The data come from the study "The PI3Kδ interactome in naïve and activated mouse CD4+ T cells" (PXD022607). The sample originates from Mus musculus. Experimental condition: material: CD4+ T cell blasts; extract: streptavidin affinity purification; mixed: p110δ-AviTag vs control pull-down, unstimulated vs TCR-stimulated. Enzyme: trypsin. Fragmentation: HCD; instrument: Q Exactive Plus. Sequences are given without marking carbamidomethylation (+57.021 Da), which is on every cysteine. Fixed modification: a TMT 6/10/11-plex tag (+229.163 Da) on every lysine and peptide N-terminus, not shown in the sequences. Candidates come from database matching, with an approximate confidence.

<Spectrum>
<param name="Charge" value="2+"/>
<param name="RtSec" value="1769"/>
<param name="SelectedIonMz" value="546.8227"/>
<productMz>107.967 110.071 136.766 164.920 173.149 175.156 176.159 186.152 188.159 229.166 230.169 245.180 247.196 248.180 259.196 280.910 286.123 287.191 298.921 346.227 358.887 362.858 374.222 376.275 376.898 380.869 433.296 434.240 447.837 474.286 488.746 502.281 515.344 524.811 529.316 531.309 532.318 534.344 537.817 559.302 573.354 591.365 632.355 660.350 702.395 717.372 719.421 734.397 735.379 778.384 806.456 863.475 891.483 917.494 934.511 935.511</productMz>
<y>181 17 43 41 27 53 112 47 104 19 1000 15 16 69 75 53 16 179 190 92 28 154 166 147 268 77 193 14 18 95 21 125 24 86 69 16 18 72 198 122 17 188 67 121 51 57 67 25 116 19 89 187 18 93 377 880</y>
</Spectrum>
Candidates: {"GSQGTGK": "secure, 99%"}
Mods: only the fixed ones
Molecular formula: C40[13C]8H83N11[15N]2O15
Calculated monoisotopic mass: 1091.6341 Da
Explained intensity: 47%
Cleavages seen: 6 of 6
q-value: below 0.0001
Protein match: ATP-dependent 6-phosphofructokinase, platelet type (Pfkp, Q9WUA3)
Organism: Mus musculus
Neutral mass: 1091.631 Da
Marked peaks:
y1: 376.28
y2: 433.30
y3: 534.34
y4: 591.37
y5: 719.42
y6: 806.46
b1: 287.19
b2: 374.22
b3: 502.28
b4: 559.30
b5: 660.35
b6: 717.37
y4-H2O: 573.35
y5-NH3: 702.40
a1: 259.20
a2: 346.23
a3: 474.29
a4: 531.31
a5: 632.36
p-H2O 2+: 537.82
cleaved tag: 230.17